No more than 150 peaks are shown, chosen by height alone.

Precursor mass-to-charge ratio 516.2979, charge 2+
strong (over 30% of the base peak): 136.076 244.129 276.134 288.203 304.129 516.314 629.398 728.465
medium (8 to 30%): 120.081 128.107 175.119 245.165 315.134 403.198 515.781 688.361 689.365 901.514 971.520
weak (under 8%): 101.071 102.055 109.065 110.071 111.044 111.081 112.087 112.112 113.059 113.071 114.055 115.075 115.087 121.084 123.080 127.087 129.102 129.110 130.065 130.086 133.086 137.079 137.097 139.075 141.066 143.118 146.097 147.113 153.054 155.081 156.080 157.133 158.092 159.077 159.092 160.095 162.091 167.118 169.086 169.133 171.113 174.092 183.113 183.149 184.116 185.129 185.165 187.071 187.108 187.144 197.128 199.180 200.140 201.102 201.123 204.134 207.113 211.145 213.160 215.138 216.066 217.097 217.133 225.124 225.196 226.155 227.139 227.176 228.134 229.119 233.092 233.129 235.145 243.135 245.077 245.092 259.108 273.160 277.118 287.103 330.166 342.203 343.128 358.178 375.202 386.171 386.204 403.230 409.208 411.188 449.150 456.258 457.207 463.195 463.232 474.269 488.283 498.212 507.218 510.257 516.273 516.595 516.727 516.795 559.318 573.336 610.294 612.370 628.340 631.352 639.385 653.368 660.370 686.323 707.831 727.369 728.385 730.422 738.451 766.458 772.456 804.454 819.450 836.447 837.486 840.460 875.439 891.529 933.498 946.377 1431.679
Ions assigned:
* 175.119 = y_1
* 288.203 = y_2
* 403.230 = y_3
* 629.398 = y_5
* 728.465 = y_6
* 891.529 = y_7
* 141.066 = b_1
* 304.129 = b_2
* 403.198 = b_3
* 158.092 = y_1-NH3
* 386.204 = y_3-NH3
* 612.370 = y_5-NH3
* 287.103 = b_2-NH3
* 386.171 = b_3-NH3
* 727.369 = b_6-NH3
* 113.071 = a_1
* 276.134 = a_2
* 375.202 = a_3
* 185.165 = int. VL-CO
* 199.180 = int. LI-CO
* 201.123 = int. ID-CO
* 213.160 = int. VL
* 227.176 = int. LI
* 229.119 = int. ID
* 342.203 = int. LID
* 112.087 = Imm-R-NH3
* 136.076 = Imm-Y
* 137.079 = Imm-Y 13C
Peptide call: [+26.0157]-NYVLIDIR
How sure: 80%
Other contenders: -

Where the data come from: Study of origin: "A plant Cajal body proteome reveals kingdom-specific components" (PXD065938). The specimen is from Nicotiana benthamiana. Formaldehyde-fixed leaves; FANS then FAPS of CoilinA-GFP particles, ultracentrifugation; or TurboID biotin labelling with streptavidin enrichment. SDS-PAGE in-gel digestion, C18 StageTips; nanoLC-MS/MS on Exploris 480 (top20 HCD) or Q Exactive HF (top7). Conditions of this sample: material: leaf nuclear fractions and isolated Cajal bodies; extract: fluorescence-activated sorted nuclei and particles, crosslink reversed; method: label-free, Orbitrap Exploris 480, top20 HCD; pooled peak list. The protease here was trypsin. The peak lists were processed by MaxQuant, which moves fragments of known charge to their 1+ m/z.